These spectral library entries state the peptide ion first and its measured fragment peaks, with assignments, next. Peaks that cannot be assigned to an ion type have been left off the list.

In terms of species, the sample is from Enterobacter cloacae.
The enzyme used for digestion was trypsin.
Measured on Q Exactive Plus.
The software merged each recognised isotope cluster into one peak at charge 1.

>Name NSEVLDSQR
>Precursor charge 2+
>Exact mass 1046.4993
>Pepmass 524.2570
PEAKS
84.045 : 21 <imm(E-H2O)>; 86.097 : 31 <imm(L/I)>; 87.056 : 15 <a(1)>; 88.040 : 19 <imm(D)>; 101.072 : 14 <imm(Q)>; 102.056 : 28 <imm(E)>;
174.088 : 30 <a(2)>; 175.119 : 22 <y(1)>; 184.072 : 6 <b(2)-H2O>; 185.056 : 8 <b(2)-NH3>; 202.083 : 52 <b(2)>; 313.115 : 20 <b(3)-H2O>;
314.097 : 10 <b(3)-NH3>; 331.125 : 38 <b(3)>; 390.211 : 46 <y(3)>; 505.238 : 50 <y(4)>; 618.322 : 100 <y(5)>; 717.391 : 75 <y(6)>;
846.433 : 56 <y(7)>; 933.465 : 8 <y(8)>
//
Reliability: confident

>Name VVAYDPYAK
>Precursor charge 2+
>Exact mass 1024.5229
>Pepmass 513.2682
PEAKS
129.103 : 10 <y(1)-H2O>; 136.076 : 31 <imm(Y)>; 147.113 : 5 <y(1)>; 171.150 : 84 <a(2)>; 199.145 : 36 <b(2)>; 201.124 : 5 <y(2)-NH3>;
218.150 : 7 <y(2)>; 332.161 : 8 <int. PYA>; 478.268 : 82 <y(4)>; 593.292 : 9 <y(5)>; 756.356 : 16 <y(6)>; 827.395 : 100 <y(7)>;
926.464 : 13 <y(8)>
//
Reliability: confident

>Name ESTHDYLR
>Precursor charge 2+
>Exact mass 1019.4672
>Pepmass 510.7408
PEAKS
74.061 : 12 <imm(T)>; 84.045 : 6 <imm(E-H2O)>; 86.097 : 10 <imm(L/I)>; 102.056 : 8 <a(1)>; 110.072 : 31 <imm(H)>; 112.088 : 4 <imm(R-NH3)>;
136.076 : 13 <imm(Y)>; 158.093 : 8 <y(1)-NH3>; 175.120 : 45 <y(1)>; 189.087 : 8 <a(2)>; 199.072 : 8 <b(2)-H2O>; 211.120 : 2 <int. TH-CO>;
217.082 : 3 <b(2)>; 239.114 : 6 <int. TH>; 253.094 : 4 <int. HD>; 271.178 : 2 <y(2)-NH3>; 288.204 : 5 <y(2)>; 354.142 : 1 <int. THD>;
437.176 : 5 <b(4)-H2O>; 451.268 : 32 <y(3)>; 552.208 : 12 <b(5)-H2O>; 566.295 : 65 <y(4)>; 570.221 : 2 <b(5)>; 703.355 : 100 <y(5)>;
715.268 : 6 <b(6)-H2O>; 786.392 : 8 <y(6)-H2O>; 804.402 : 29 <y(6)>; 828.354 : 1 <b(7)-H2O>; 891.435 : 17 <y(7)>
//
Reliability: confident